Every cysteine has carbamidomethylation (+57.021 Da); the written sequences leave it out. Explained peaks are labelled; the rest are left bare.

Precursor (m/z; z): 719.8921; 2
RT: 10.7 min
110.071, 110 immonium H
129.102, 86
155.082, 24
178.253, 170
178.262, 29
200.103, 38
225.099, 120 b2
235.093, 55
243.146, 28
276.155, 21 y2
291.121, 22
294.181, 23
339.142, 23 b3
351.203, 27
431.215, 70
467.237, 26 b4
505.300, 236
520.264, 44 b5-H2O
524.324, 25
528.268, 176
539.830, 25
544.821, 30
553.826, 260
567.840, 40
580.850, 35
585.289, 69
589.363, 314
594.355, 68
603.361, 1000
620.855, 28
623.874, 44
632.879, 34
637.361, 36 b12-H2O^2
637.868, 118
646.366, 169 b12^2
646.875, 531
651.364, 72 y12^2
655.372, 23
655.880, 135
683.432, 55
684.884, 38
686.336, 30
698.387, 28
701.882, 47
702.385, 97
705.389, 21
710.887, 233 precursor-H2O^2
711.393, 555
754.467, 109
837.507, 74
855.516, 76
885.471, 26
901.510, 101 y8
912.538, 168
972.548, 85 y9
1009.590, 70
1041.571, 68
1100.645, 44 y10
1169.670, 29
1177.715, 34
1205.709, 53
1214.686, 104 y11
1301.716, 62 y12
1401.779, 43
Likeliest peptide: HSNKAPRALTSKE
Match confidence: 0.99
Next best: -
Error: +0.6 ppm
Protein: Nucleolar GTP-binding protein 2 (GNL2, Q13823)
Protein's organism: Homo sapiens
Precursor neutral mass: 1437.770 Da
Order not fixed by the main ion series: P6-S11

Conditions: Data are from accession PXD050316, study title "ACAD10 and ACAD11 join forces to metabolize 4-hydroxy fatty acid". Sample organism: Homo sapiens. Sample details: material: cell lysate affinity pull-down; extract: anti-HA pull-down. Digestion was done with Glu-C. Acquired on Orbitrap Fusion Lumos with HCD.